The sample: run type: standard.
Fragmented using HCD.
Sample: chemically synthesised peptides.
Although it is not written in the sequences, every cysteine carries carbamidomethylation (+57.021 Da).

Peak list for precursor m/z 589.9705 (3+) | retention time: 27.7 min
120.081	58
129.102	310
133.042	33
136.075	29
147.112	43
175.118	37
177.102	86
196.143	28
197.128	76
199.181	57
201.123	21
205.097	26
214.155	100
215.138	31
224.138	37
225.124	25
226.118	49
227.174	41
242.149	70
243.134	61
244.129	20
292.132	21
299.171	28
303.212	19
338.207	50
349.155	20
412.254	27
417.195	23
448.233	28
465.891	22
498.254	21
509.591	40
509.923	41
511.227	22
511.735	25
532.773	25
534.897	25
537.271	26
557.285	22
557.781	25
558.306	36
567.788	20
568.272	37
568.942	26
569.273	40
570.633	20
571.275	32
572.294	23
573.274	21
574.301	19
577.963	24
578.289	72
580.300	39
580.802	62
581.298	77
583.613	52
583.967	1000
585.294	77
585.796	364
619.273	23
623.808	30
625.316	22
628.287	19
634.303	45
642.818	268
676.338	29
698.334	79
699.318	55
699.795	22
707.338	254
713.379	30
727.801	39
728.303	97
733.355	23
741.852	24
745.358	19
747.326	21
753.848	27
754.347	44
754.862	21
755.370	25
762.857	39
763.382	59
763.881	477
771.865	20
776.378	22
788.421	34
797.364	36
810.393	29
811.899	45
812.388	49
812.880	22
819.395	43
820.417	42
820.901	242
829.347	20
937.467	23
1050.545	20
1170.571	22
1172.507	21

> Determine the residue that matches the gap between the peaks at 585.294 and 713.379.
Gap of 128.085 observed, consistent with residue mass 128.095 for lysine (K).

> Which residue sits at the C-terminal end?
It is arginine (R).

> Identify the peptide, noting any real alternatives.
QILENPCSLKHLCR, probability 99%

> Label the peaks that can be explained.
* 175.118 = y1
* 448.233 = y3
* 585.294 = y4
* 713.379 = y5
* 537.271 = y8²⁺
* 1170.571 = y9
* 585.796 = y9²⁺
* 642.818 = y10²⁺
* 707.338 = y11²⁺
* 763.881 = y12²⁺
* 509.591 = y12³⁺
* 820.417 = y13²⁺
* 242.149 = b2
* 568.272 = y4-NH3
* 634.303 = y10-NH3²⁺
* 698.334 = y11-H2O²⁺
* 755.370 = y12-NH3²⁺
* 811.899 = y13-NH3²⁺
* 224.138 = b2-H2O
* 225.124 = b2-NH3
* 338.207 = b3-NH3
* 580.300 = b5-H2O
* 581.298 = b5-NH3
* 214.155 = a2
* 583.967 = parent-H2O³⁺
* 199.181 = internal IL-CO
* 201.123 = internal SL
* 215.138 = internal LE-CO
* 227.174 = internal IL
* 243.134 = internal LE
* 133.042 = Imm-C(cam)
* 509.923 = y12³⁺+i